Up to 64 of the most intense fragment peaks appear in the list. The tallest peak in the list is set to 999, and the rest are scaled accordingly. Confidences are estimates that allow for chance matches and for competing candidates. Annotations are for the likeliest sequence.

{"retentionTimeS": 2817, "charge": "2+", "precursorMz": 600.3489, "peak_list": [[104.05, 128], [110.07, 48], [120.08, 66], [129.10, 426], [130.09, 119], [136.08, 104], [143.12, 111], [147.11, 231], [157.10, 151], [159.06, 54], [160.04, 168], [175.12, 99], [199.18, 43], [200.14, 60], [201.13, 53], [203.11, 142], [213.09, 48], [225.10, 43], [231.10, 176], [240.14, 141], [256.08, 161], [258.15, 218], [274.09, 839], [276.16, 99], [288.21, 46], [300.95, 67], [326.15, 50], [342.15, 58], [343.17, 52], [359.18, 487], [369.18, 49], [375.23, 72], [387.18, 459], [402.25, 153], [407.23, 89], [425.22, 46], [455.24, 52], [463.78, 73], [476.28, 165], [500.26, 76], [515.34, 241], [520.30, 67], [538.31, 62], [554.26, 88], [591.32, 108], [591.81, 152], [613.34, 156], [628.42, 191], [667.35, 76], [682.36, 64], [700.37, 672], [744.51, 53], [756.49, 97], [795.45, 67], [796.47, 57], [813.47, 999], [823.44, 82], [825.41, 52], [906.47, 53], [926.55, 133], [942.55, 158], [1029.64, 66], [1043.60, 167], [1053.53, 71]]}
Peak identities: y_1 (175.12); y_2 (288.21); y_3 (402.25); y_4 (515.34); y_5 (628.42); y_6 (756.49); y_8 (942.55); y_9 (1043.60); b_2 (157.10); b_3 (258.15); b_3-H2O (240.14); b_6-H2O (554.26); b_7-H2O (667.35); a_2 (129.10)
Match: GVTEGQLLNIR - firm
Modifications: none
Mass error: +13.5 ppm
Intensity explained: 23%
Bond coverage: 8 of 10
Residues the ladder does not order: G1-V2, E4-G5

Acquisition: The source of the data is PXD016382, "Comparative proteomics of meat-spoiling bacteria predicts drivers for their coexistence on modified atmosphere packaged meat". Sample conditions: material: bacterial cells; medium: meat simulation medium; time: exponential growth phase. enzyme=trypsin. Acquisition details: instrument Q Exactive HF-X, fragmentation HCD.